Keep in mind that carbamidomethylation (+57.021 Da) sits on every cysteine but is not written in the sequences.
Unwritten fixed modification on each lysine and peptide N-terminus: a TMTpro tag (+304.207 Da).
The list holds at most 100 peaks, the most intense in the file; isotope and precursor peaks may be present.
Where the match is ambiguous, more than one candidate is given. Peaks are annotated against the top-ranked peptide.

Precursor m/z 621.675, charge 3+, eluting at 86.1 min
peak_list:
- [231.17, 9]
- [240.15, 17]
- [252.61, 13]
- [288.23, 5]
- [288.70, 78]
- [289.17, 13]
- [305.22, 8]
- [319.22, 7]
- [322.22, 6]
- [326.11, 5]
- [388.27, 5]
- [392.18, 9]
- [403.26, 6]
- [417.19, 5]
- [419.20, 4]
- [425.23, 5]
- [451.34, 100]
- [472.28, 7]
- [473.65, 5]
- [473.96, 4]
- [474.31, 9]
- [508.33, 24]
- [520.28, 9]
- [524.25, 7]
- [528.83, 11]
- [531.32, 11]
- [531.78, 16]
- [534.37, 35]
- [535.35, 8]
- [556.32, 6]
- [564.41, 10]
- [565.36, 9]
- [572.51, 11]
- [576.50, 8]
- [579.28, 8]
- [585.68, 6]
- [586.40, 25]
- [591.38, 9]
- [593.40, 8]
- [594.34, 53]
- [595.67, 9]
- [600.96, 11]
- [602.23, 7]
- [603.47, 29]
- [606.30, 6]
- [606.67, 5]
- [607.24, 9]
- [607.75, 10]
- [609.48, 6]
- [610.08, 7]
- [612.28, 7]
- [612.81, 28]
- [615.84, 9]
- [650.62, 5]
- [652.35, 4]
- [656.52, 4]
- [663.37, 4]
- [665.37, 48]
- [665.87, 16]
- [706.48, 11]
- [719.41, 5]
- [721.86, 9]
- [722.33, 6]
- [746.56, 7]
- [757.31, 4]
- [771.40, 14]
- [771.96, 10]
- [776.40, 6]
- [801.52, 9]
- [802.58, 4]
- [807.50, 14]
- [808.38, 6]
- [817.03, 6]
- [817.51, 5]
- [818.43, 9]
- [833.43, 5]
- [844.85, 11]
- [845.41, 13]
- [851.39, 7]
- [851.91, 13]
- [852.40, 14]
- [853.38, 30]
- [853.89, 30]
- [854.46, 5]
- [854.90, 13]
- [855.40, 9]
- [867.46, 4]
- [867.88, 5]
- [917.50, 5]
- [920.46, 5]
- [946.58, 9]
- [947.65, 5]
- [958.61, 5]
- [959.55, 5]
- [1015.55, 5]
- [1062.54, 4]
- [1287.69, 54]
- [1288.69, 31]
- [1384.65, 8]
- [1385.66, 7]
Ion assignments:
b1²⁺ 231.17
b2²⁺ 288.70
y2-NH3 305.22
y2 322.22
y3-H2O 403.26
b5²⁺ 472.28
b6²⁺ 528.83
y4 534.37
y4 13C 535.35
b2 576.50
b9²⁺ 665.37
y6 706.48
b10²⁺ 721.86
b11²⁺ 771.40
y7 807.50
y7 13C 808.38
b12²⁺ 845.41
y8 920.46
y11 1287.69
y11 13C 1288.69
Match: RDGYFLTGDLVFR (0.99)
Calculated monoisotopic mass: 1862.0011 Da | Explained intensity: 30% | Cleavages seen: 9 of 12 | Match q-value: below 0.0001 | Organism: Streptomyces formicae | Measured neutral mass: 1862.003 Da

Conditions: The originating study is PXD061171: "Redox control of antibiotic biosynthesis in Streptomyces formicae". organism=Streptomyces formicae. Conditions of this sample: material: whole-cell biomass; medium: SFM agar; time: 5 days growth. The proteins were cleaved with trypsin. MS instrument: Orbitrap Eclipse | fragmentation: CID. Fragments were measured at unit resolution, so match them within 0.5 m/z.